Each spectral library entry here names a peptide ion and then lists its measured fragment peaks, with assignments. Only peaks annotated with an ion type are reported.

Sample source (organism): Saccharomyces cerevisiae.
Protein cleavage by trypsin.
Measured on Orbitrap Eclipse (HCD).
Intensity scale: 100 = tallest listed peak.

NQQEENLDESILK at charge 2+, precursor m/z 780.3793
mz:215.113, height:7.5, annotation:a2
mz:226.082, height:47.6, annotation:b2-NH3
mz:243.108, height:76.8, annotation:b2
mz:260.196, height:40.0, annotation:y2
mz:354.140, height:10.4, annotation:b3-NH3
mz:371.166, height:34.8, annotation:b3
mz:460.310, height:27.6, annotation:y4
mz:500.209, height:13.3, annotation:b4
mz:589.353, height:29.5, annotation:y5
mz:650.329, height:21.6, annotation:y11-H2O++
mz:704.378, height:49.7, annotation:y6
mz:714.349, height:25.9, annotation:y12-H2O++
mz:771.372, height:10.6, annotation:prec-H2O++
mz:817.467, height:38.8, annotation:y7
mz:931.508, height:57.4, annotation:y8
mz:1060.551, height:75.4, annotation:y9
mz:1171.579, height:16.8, annotation:y10-H2O
mz:1172.568, height:12.7, annotation:y10-NH3
mz:1189.591, height:100.0, annotation:y10
mz:1299.644, height:19.1, annotation:y11-H2O
mz:1300.625, height:55.4, annotation:y11-NH3
mz:1317.647, height:96.0, annotation:y11
Match confidence: 99%

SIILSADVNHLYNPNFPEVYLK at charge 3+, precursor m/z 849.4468
mz:173.128, height:100.0, annotation:a2
mz:199.180, height:22.4, annotation:internal II-CO
mz:201.123, height:77.1, annotation:b2
mz:212.102, height:10.6, annotation:internal NP
mz:227.175, height:13.0, annotation:internal II
mz:260.196, height:10.0, annotation:y2
mz:314.207, height:65.3, annotation:b3
mz:326.170, height:12.0, annotation:internal PEV
mz:423.259, height:21.6, annotation:y3
mz:522.328, height:11.9, annotation:y4
mz:553.797, height:14.0, annotation:y9++
mz:748.422, height:63.1, annotation:y6
mz:895.490, height:21.7, annotation:y7
mz:981.488, height:11.0, annotation:y16++
mz:1009.528, height:11.3, annotation:y8
mz:1017.006, height:13.4, annotation:y17++
mz:1017.508, height:21.2, annotation:y17++ isotope
mz:1052.011, height:13.3, annotation:y18-NH3++
mz:1060.522, height:56.7, annotation:y18++
mz:1106.584, height:59.2, annotation:y9
mz:1117.065, height:42.5, annotation:y19++
mz:1173.607, height:22.0, annotation:y20++
mz:1174.107, height:38.8, annotation:y20++ isotope
mz:1220.625, height:26.0, annotation:y10
mz:1383.687, height:31.3, annotation:y11
mz:1440.737, height:14.2, annotation:b13
mz:1496.771, height:14.0, annotation:y12
Match confidence: 99%

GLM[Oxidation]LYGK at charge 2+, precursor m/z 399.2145
mz:171.112, height:23.1, annotation:b2
mz:186.123, height:18.4, annotation:y2-H2O
mz:204.133, height:87.1, annotation:y2
mz:318.147, height:16.9, annotation:b3
mz:367.197, height:100.0, annotation:y3
mz:480.280, height:59.7, annotation:y4
mz:563.317, height:84.4, annotation:y5-CH4SO
mz:627.314, height:81.5, annotation:y5
Match confidence: 98%